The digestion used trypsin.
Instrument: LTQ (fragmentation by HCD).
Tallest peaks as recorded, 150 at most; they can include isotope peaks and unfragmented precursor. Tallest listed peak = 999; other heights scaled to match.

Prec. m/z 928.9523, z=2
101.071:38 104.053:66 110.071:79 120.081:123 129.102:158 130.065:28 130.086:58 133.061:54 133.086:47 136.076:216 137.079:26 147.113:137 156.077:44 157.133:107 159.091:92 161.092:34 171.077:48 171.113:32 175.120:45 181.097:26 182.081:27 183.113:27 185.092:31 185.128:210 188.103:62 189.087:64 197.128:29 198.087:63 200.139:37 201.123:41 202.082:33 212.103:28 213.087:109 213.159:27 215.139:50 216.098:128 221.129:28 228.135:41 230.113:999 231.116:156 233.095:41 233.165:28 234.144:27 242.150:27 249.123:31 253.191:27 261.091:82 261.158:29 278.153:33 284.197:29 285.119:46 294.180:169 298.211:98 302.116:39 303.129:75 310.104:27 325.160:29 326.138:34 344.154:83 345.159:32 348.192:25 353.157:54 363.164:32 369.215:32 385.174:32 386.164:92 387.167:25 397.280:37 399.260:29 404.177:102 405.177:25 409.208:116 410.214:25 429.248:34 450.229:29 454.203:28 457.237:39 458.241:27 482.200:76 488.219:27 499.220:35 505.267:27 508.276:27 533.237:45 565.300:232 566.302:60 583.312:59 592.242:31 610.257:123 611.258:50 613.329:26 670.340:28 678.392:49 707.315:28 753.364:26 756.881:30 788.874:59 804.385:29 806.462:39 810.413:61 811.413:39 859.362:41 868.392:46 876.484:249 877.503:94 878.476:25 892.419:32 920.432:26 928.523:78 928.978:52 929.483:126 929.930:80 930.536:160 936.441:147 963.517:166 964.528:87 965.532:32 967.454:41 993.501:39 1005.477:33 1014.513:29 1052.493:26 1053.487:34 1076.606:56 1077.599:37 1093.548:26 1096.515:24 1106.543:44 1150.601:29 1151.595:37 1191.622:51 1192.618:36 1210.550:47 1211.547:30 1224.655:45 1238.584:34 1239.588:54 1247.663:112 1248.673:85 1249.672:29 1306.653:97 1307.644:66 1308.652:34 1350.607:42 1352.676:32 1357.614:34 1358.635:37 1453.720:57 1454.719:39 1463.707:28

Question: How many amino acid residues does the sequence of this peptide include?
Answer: The peptide is 17 residues long.

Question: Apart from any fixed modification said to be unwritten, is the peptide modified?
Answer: Nope.

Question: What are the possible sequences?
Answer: TSNTFDDLSPTIGVDFK
Estimated confidence: very strong

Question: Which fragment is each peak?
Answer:
imm. F 120.081
y1-H2O 129.102
y1-NH3 130.086
y1 147.113
a2 161.092
b2-H2O 171.077
b2 189.087
b3-H2O 285.119
y2 294.180
b3 303.129
int NTF-H2O 345.159
int NTF 363.164
int PTIG 369.215
b4-H2O 386.164
b4-H2O isotope 387.167
b4 404.177
b4 isotope 405.177
y3 409.208
y3 isotope 410.214
y4 508.276
b5-H2O 533.237
y5 565.300
y5 isotope 566.302
int PTIGVD 583.312
y6 678.392
y8 876.484
precursor-NH3++ 920.432
y9 963.517
y9 isotope 964.528
y9 2nd isotope 965.532
y10 1076.606
y11 1191.622
y11 isotope 1192.618
y12 1306.653
y13 1453.720
y13 isotope 1454.719